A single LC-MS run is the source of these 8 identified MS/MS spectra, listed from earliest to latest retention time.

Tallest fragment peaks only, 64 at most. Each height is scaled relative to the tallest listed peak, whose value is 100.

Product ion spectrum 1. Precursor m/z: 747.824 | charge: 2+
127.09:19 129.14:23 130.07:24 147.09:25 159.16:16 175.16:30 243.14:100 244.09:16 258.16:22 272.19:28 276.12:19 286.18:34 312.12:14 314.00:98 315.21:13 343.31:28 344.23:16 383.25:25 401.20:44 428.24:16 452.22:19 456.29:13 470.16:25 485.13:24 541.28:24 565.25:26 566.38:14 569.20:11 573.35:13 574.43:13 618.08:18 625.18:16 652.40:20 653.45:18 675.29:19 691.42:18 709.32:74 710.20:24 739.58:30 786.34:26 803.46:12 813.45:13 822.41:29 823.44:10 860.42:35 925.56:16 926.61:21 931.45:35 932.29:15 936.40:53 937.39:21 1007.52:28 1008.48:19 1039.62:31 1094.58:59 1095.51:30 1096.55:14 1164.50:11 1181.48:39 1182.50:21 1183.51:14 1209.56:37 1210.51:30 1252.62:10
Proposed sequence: [+42.0106]-AEASSANLGSGCEEK
Conf.: 0.90
From protein: Polyamine-modulated factor 1 (PMF1, Q6P1K2) | Protein positions: 2-16 | Neutral mass: 1493.633 Da
Assignments:
127.09 19 ?
129.14 23 y1-H2O
130.07 24 y1-NH3
147.09 25 y1
159.16 16 ?
175.16 30 ?
243.14 100 b2
244.09 16 ?
258.16 22 y2-H2O
272.19 28 ?
276.12 19 y2
286.18 34 a3
312.12 14 ?
314.00 98 b3
315.21 13 ?
343.31 28 ?
344.23 16 ?
383.25 25 b4-H2O
401.20 44 b4
428.24 16 ?
452.22 19 ?
456.29 13 ?
470.16 25 b5-H2O
485.13 24 ?
541.28 24 b6-H2O
565.25 26 y5
566.38 14 ?
569.20 11 ?
573.35 13 ?
574.43 13 ?
618.08 18 ?
625.18 16 ?
652.40 20 y6
653.45 18 ?
675.29 19 ?
691.42 18 ?
709.32 74 y7
710.20 24 y7 iso1
739.58 30 ?
786.34 26 b8
803.46 12 ?
813.45 13 ?
822.41 29 y8
823.44 10 y8 iso1
860.42 35 ?
925.56 16 ?
926.61 21 ?
931.45 35 ?
932.29 15 ?
936.40 53 y9
937.39 21 y9 iso1
1007.52 28 y10
1008.48 19 y10 iso1
1039.62 31 ?
1094.58 59 y11
1095.51 30 y11 iso1
1096.55 14 ?
1164.50 11 y12-NH3
1181.48 39 y12
1182.50 21 y12 iso1
1183.51 14 ?
1209.56 37 ?
1210.51 30 ?
1252.62 10 y13

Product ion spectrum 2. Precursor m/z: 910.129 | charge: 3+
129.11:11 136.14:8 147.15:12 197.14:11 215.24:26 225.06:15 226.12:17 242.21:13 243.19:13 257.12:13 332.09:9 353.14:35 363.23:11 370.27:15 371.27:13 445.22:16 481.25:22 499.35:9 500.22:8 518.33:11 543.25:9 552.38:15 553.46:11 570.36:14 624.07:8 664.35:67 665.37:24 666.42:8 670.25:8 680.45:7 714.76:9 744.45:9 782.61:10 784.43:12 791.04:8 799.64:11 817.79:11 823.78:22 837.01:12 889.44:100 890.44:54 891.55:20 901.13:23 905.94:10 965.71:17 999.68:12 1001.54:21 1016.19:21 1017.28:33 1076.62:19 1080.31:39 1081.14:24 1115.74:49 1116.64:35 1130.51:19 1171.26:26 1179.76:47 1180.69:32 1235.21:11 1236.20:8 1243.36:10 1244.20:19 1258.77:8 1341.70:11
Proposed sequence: ELQQAQTTRPESTQIQPQPGFCIK
Conf.: 0.90
From protein: PIH1 domain-containing protein 1 (PIH1D1, Q9NWS0) | Protein positions: 34-57 | Neutral mass: 2727.365 Da
Assignments:
129.11 11 y1-H2O
136.14 8 ?
147.15 12 y1
197.14 11 ?
215.24 26 a2
225.06 15 b2-H2O
226.12 17 ?
242.21 13 y2-H2O
243.19 13 b2
257.12 13 ?
332.09 9 ?
353.14 35 b3-H2O
363.23 11 y3
370.27 15 ?
371.27 13 ?
445.22 16 y8++
481.25 22 b4-H2O
499.35 9 b4
500.22 8 ?
518.33 11 ?
543.25 9 ?
552.38 15 ?
553.46 11 ?
570.36 14 b5
624.07 8 ?
664.35 67 y6
665.37 24 y6 iso1
666.42 8 ?
670.25 8 a6
680.45 7 ?
714.76 9 ?
744.45 9 ?
782.61 10 ?
784.43 12 ?
791.04 8 b14-H2O++
799.64 11 ?
817.79 11 ?
823.78 22 ?
837.01 12 y15++
889.44 100 y8
890.44 54 y8 iso1
891.55 20 ?
901.13 23 ?
905.94 10 y16-H2O++
965.71 17 y17++
999.68 12 ?
1001.54 21 ?
1016.19 21 y18++
1017.28 33 y9
1076.62 19 ?
1080.31 39 y19++
1081.14 24 ?
1115.74 49 y20++
1116.64 35 ?
1130.51 19 y10
1171.26 26 ?
1179.76 47 y21++
1180.69 32 ?
1235.21 11 b22++
1236.20 8 ?
1243.36 10 ?
1244.20 19 ?
1258.77 8 y11
1341.70 11 ?

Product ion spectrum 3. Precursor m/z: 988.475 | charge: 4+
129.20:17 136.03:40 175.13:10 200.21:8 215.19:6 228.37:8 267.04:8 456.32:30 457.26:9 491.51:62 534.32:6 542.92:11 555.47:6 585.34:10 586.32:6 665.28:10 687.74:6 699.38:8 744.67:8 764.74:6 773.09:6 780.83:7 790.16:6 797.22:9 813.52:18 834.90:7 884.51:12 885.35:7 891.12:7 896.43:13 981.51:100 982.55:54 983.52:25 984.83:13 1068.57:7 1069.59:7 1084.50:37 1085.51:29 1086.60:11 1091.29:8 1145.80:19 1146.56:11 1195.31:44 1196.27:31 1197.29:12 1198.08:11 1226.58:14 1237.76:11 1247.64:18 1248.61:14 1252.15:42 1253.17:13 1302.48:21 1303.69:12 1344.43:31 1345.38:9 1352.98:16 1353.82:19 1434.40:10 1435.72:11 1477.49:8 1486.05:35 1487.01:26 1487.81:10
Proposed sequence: ELGLREENEGVYNGSWGGRGEVITTYCPANNEPIAR
Conf.: 0.90
From protein: Alpha-aminoadipic semialdehyde dehydrogenase (ALDH7A1, P49419) | Protein positions: 44-79 | Neutral mass: 3949.871 Da
Assignments:
129.20 17 ?
136.03 40 imm(Y)
175.13 10 y1
200.21 8 ?
215.19 6 a2
228.37 8 ?
267.04 8 ?
456.32 30 y4
457.26 9 y4 iso1
491.51 62 y9++
534.32 6 ?
542.92 11 y10++
555.47 6 ?
585.34 10 y5
586.32 6 ?
665.28 10 ?
687.74 6 y19+++
699.38 8 y6
744.67 8 ?
764.74 6 ?
773.09 6 ?
780.83 7 b14++
790.16 6 ?
797.22 9 b22+++
813.52 18 y7
834.90 7 b23+++
884.51 12 y8
885.35 7 y8 iso1
891.12 7 ?
896.43 13 ?
981.51 100 y9
982.55 54 y9 iso1
983.52 25 ?
984.83 13 ?
1068.57 7 ?
1069.59 7 ?
1084.50 37 y10
1085.51 29 y10 iso1
1086.60 11 ?
1091.29 8 ?
1145.80 19 b21++
1146.56 11 ?
1195.31 44 b22++
1196.27 31 ?
1197.29 12 ?
1198.08 11 ?
1226.58 14 b11
1237.76 11 ?
1247.64 18 y11
1248.61 14 y11 iso1
1252.15 42 ?
1253.17 13 ?
1302.48 21 b24++
1303.69 12 ?
1344.43 31 ?
1345.38 9 ?
1352.98 16 b25++
1353.82 19 ?
1434.40 10 b26++
1435.72 11 ?
1477.49 8 ?
1486.05 35 b27++
1487.01 26 ?
1487.81 10 ?

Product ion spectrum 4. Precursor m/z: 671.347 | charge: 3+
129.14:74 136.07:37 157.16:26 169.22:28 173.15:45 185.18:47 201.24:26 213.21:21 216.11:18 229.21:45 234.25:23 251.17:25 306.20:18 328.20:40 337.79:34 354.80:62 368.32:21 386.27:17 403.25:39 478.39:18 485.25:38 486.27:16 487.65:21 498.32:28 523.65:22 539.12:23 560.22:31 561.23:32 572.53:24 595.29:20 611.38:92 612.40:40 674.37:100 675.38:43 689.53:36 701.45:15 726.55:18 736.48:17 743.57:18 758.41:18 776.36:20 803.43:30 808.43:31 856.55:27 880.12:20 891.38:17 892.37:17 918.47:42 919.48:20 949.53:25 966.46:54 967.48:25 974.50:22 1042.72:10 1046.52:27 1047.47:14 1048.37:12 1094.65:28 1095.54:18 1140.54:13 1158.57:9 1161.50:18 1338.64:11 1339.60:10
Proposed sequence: ERPDLPPIQYEPVLCSR
Conf.: 0.90
From protein: Protein transport protein Sec23A (SEC23A, Q15436) | Protein positions: 47-63 | Neutral mass: 2011.019 Da
Assignments:
129.14 74 ?
136.07 37 imm(Y)
157.16 26 y1-H2O
169.22 28 ?
173.15 45 ?
185.18 47 ?
201.24 26 ?
213.21 21 ?
216.11 18 ?
229.21 45 ?
234.25 23 ?
251.17 25 ?
306.20 18 b5++
328.20 40 ?
337.79 34 y6++
354.80 62 b6++
368.32 21 ?
386.27 17 ?
403.25 39 b7++
478.39 18 y4
485.25 38 ?
486.27 16 ?
487.65 21 ?
498.32 28 b4
523.65 22 b9++
539.12 23 ?
560.22 31 ?
561.23 32 ?
572.53 24 ?
595.29 20 ?
611.38 92 b5
612.40 40 b5 iso1
674.37 100 y6
675.38 43 y6 iso1
689.53 36 ?
701.45 15 y12++
726.55 18 ?
736.48 17 ?
743.57 18 ?
758.41 18 ?
776.36 20 ?
803.43 30 y7
808.43 31 ?
856.55 27 ?
880.12 20 ?
891.38 17 ?
892.37 17 ?
918.47 42 b8
919.48 20 ?
949.53 25 ?
966.46 54 y8
967.48 25 y8 iso1
974.50 22 ?
1042.72 10 ?
1046.52 27 b9
1047.47 14 b9 iso1
1048.37 12 ?
1094.65 28 y9
1095.54 18 y9 iso1
1140.54 13 ?
1158.57 9 ?
1161.50 18 ?
1338.64 11 b11
1339.60 10 b11 iso1

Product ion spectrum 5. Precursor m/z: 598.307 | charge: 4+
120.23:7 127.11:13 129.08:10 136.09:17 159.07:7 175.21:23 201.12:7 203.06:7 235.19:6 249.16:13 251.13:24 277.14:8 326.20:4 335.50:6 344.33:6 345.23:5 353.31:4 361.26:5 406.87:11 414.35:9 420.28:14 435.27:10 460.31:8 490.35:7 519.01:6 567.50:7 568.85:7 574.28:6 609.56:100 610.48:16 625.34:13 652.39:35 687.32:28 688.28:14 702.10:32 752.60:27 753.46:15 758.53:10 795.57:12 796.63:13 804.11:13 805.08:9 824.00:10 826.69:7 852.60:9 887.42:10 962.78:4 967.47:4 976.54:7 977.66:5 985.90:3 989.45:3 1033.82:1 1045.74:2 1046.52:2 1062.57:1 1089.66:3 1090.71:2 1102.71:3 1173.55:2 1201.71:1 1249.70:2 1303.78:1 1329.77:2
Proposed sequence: LHYGTDPCTGQPFRFPLVSVR
Conf.: 0.90
From protein: FAD synthase (FLAD1, Q8NFF5) | Protein positions: 229-249 | Neutral mass: 2389.199 Da
Assignments:
120.23 7 imm(F)
127.11 13 ?
129.08 10 ?
136.09 17 imm(Y)
159.07 7 ?
175.21 23 y1
201.12 7 ?
203.06 7 ?
235.19 6 ?
249.16 13 ?
251.13 24 b2
277.14 8 ?
326.20 4 ?
335.50 6 ?
344.33 6 ?
345.23 5 ?
353.31 4 ?
361.26 5 y3
406.87 11 y10+++
414.35 9 b3
420.28 14 ?
435.27 10 ?
460.31 8 y4
490.35 7 ?
519.01 6 ?
567.50 7 ?
568.85 7 ?
574.28 6 ?
609.56 100 y10++
610.48 16 ?
625.34 13 ?
652.39 35 y6-H2O
687.32 28 b6
688.28 14 b6 iso1
702.10 32 y12++
752.60 27 y13++
753.46 15 ?
758.53 10 ?
795.57 12 ?
796.63 13 ?
804.11 13 y14++
805.08 9 ?
824.00 10 ?
826.69 7 ?
852.60 9 ?
887.42 10 b8
962.78 4 ?
967.47 4 ?
976.54 7 ?
977.66 5 ?
985.90 3 ?
989.45 3 ?
1033.82 1 ?
1045.74 2 ?
1046.52 2 ?
1062.57 1 ?
1089.66 3 ?
1090.71 2 ?
1102.71 3 y9-H2O
1173.55 2 b11
1201.71 1 ?
1249.70 2 ?
1303.78 1 ?
1329.77 2 ?

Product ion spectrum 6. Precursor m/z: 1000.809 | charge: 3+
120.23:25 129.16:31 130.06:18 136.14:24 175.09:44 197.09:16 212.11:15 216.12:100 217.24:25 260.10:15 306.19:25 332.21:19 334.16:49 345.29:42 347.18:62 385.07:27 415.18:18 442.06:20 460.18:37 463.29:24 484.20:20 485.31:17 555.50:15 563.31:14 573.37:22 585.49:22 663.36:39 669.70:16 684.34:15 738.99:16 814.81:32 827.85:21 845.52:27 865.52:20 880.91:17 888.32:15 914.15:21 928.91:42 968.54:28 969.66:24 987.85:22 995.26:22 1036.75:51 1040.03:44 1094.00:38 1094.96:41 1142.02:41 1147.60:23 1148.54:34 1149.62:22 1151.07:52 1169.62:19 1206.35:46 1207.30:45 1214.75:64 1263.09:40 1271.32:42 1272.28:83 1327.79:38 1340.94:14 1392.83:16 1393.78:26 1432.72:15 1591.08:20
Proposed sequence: TNMLLQLDGSTPICEDIGRQM[+15.9949]LCYNR
Conf.: 0.90
From protein: Mitochondrial-processing peptidase subunit beta (PMPCB, O75439) | Protein positions: 406-431 | Neutral mass: 2999.405 Da
Assignments:
120.23 25 ?
129.16 31 ?
130.06 18 ?
136.14 24 imm(Y)
175.09 44 y1
197.09 16 ?
212.11 15 ?
216.12 100 b2
217.24 25 ?
260.10 15 ?
306.19 25 ?
332.21 19 ?
334.16 49 ?
345.29 42 ?
347.18 62 b3
385.07 27 ?
415.18 18 ?
442.06 20 ?
460.18 37 b4
463.29 24 ?
484.20 20 ?
485.31 17 ?
555.50 15 ?
563.31 14 ?
573.37 22 b5
585.49 22 ?
663.36 39 ?
669.70 16 ?
684.34 15 ?
738.99 16 ?
814.81 32 ?
827.85 21 ?
845.52 27 ?
865.52 20 y14++
880.91 17 ?
888.32 15 ?
914.15 21 y15++ or b17-H2O++
928.91 42 ?
968.54 28 b9-H2O
969.66 24 ?
987.85 22 ?
995.26 22 ?
1036.75 51 y18++
1040.03 44 ?
1094.00 38 y19++ or b20++
1094.96 41 ?
1142.02 41 ?
1147.60 23 ?
1148.54 34 ?
1149.62 22 ?
1151.07 52 ?
1169.62 19 ?
1206.35 46 ?
1207.30 45 ?
1214.75 64 y21++
1263.09 40 ?
1271.32 42 y22++
1272.28 83 ?
1327.79 38 y23++
1340.94 14 ?
1392.83 16 ?
1393.78 26 ?
1432.72 15 ?
1591.08 20 ?

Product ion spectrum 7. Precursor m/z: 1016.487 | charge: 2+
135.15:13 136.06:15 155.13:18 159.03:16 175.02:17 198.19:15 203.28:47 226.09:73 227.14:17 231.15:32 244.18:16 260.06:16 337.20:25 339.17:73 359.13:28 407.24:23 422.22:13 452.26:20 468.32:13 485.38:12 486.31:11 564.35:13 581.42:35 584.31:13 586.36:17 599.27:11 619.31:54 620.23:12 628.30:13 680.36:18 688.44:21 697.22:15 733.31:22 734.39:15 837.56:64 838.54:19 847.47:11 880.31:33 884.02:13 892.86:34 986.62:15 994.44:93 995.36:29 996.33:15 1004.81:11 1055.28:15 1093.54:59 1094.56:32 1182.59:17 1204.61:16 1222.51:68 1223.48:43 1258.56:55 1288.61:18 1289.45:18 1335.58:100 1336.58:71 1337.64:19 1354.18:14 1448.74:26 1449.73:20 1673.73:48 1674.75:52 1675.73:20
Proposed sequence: VMQPQILEVNFNPDCER
Conf.: 0.90
From protein: Tubulin--tyrosine ligase-like protein 12 (TTLL12, Q14166) | Protein positions: 598-614 | Neutral mass: 2030.959 Da
Assignments:
135.15 13 ?
136.06 15 ?
155.13 18 ?
159.03 16 ?
175.02 17 y1
198.19 15 ?
203.28 47 a2
226.09 73 ?
227.14 17 ?
231.15 32 b2
244.18 16 ?
260.06 16 ?
337.20 25 ?
339.17 73 ?
359.13 28 b3
407.24 23 y3
422.22 13 ?
452.26 20 ?
468.32 13 ?
485.38 12 ?
486.31 11 ?
564.35 13 ?
581.42 35 ?
584.31 13 b5
586.36 17 ?
599.27 11 ?
619.31 54 y5
620.23 12 y5 iso1
628.30 13 ?
680.36 18 b6-NH3
688.44 21 ?
697.22 15 ?
733.31 22 y6
734.39 15 ?
837.56 64 y14++
838.54 19 ?
847.47 11 ?
880.31 33 y7
884.02 13 ?
892.86 34 ?
986.62 15 ?
994.44 93 y8
995.36 29 y8 iso1
996.33 15 ?
1004.81 11 ?
1055.28 15 ?
1093.54 59 y9
1094.56 32 y9 iso1
1182.59 17 ?
1204.61 16 y10-H2O
1222.51 68 y10
1223.48 43 y10 iso1
1258.56 55 ?
1288.61 18 ?
1289.45 18 ?
1335.58 100 y11
1336.58 71 y11 iso1
1337.64 19 ?
1354.18 14 ?
1448.74 26 y12
1449.73 20 y12 iso1
1673.73 48 y14
1674.75 52 y14 iso1
1675.73 20 ?

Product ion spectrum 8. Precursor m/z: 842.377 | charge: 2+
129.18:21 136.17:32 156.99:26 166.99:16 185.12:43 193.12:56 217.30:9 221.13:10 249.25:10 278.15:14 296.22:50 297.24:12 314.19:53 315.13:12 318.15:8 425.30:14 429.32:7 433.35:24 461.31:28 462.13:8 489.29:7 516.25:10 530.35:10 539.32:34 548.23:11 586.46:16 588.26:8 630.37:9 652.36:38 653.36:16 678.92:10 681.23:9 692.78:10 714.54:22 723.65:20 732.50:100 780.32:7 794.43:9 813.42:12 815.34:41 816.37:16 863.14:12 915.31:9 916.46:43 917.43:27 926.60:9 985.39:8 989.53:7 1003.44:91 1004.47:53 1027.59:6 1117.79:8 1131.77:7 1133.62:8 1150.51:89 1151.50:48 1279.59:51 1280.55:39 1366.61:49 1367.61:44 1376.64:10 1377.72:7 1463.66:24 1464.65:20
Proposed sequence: GYPSEFSTYLNFCR
Conf.: 0.90
From protein: Casein kinase I isoform epsilon (CSNK1E, P49674) | Protein positions: 243-256 | Neutral mass: 1682.739 Da
Assignments:
129.18 21 ?
136.17 32 imm(Y)
156.99 26 ?
166.99 16 ?
185.12 43 ?
193.12 56 a2
217.30 9 ?
221.13 10 b2
249.25 10 ?
278.15 14 y2
296.22 50 ?
297.24 12 ?
314.19 53 ?
315.13 12 ?
318.15 8 b3
425.30 14 y3
429.32 7 ?
433.35 24 ?
461.31 28 ?
462.13 8 ?
489.29 7 ?
516.25 10 b5-H2O
530.35 10 ?
539.32 34 y4
548.23 11 ?
586.46 16 ?
588.26 8 ?
630.37 9 ?
652.36 38 y5
653.36 16 y5 iso1
678.92 10 ?
681.23 9 b6
692.78 10 ?
714.54 22 ?
723.65 20 ?
732.50 100 y12++
780.32 7 ?
794.43 9 ?
813.42 12 ?
815.34 41 y6
816.37 16 y6 iso1
863.14 12 ?
915.31 9 ?
916.46 43 y7
917.43 27 y7 iso1
926.60 9 ?
985.39 8 y8-H2O
989.53 7 ?
1003.44 91 y8
1004.47 53 y8 iso1
1027.59 6 ?
1117.79 8 ?
1131.77 7 ?
1133.62 8 ?
1150.51 89 y9
1151.50 48 y9 iso1
1279.59 51 y10
1280.55 39 y10 iso1
1366.61 49 y11
1367.61 44 y11 iso1
1376.64 10 ?
1377.72 7 ?
1463.66 24 y12
1464.65 20 y12 iso1

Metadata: The sample was taken from Homo sapiens. Sample conditions: strain: HEK; material: cell lysate; extract: GFP-Trap immunoprecipitation, on-bead trypsin/LysC digest; time: 2 days after transfection. The protease used was trypsin. Spectra were acquired by HCD fragmentation; the instrument was Orbitrap Fusion. The fragment scans are low resolution (about ±0.5 m/z).